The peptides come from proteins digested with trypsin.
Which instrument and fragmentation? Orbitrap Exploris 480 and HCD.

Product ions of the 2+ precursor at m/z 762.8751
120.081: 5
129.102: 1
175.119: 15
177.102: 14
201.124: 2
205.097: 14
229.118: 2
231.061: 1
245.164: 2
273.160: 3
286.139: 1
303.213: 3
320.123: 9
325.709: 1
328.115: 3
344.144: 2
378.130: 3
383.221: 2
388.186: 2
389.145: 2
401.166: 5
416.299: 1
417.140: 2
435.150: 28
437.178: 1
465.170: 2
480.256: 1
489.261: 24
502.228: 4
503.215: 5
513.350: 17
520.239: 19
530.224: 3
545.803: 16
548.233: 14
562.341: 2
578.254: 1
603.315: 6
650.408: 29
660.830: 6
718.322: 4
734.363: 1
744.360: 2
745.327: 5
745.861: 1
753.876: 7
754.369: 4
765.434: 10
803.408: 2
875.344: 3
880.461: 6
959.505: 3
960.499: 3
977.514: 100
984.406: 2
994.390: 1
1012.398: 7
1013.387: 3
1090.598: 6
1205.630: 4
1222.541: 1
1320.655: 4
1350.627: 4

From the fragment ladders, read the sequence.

A precursor at m/z 762.8751 with charge 2+ means a neutral mass of 1523.736 Da.

The y ions, taken from the C-terminus, build up from water plus a proton (19.018):
y1 175.119: +156.101 = R
y2 303.213: +128.094 = K
y3 416.299: +113.086 = L/I
y4 513.350: +97.051 = P
y5 650.408: +137.058 = H
y6 765.434: +115.026 = D
y7 880.461: +115.027 = D
y8 977.514: +97.053 = P
y9 1090.598: +113.084 = L/I
y10 1205.630: +115.032 = D
y11 1320.655: +115.025 = D
Gap from the last y ion to MH+: 204.09 = a gap (could be F + G, in either order)

b fragments, read from the N-terminus, starting with one proton (1.007):
b2 205.097: +204.090 = a gap (could be F + G, in either order)
b3 320.123: +115.026 = D
b4 435.150: +115.027 = D
b5 548.233: +113.083 = L/I
b ion 875.344: +327.111 = a gap that this step does not resolve
b ion 1012.398: +137.054 = H
b ion 1222.541: +210.143 = a gap (could be L/I + P, in either order)
b ion 1350.627: +128.086 = K
The gap from the last b ion to the whole peptide (MH+, less water) is 156.11, which corresponds to R

Sequence with mass gaps: <204.090>DDLPDDHPLKR. Any L could be I.

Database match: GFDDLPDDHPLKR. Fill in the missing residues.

204.090 = GF (calculated 204.090)
Its calculated mass is 1523.737 Da, and the precursor gives 1523.736.

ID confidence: very strong
What each peak is:
120.08 → imm. F
175.12 → y(1)
177.10 → a(2)
201.12 → internal DL-CO
205.10 → b(2)
229.12 → internal DL
231.06 → internal DD
303.21 → y(2)
320.12 → b(3)
328.12 → internal PDD
344.14 → internal DDL
378.13 → internal FDD
383.22 → y(6)²⁺
416.30 → y(3)
417.14 → b(4)-H2O
435.15 → b(4)
465.17 → internal PDDH
480.26 → y(8)-H2O²⁺
489.26 → y(8)²⁺
513.35 → y(4)
520.24 → a(5)
530.22 → b(5)-H2O
545.80 → y(9)²⁺
548.23 → b(5)
603.32 → y(10)²⁺
650.41 → y(5)
660.83 → y(11)²⁺
734.36 → y(12)²⁺
753.88 → parent-H2O²⁺
765.43 → y(6)
875.34 → b(8)
880.46 → y(7)
959.51 → y(8)-H2O
977.51 → y(8)
984.41 → a(9)
994.39 → b(9)-H2O
1012.40 → b(9)
1090.60 → y(9)
1205.63 → y(10)
1222.54 → b(11)
1320.66 → y(11)
1350.63 → b(12)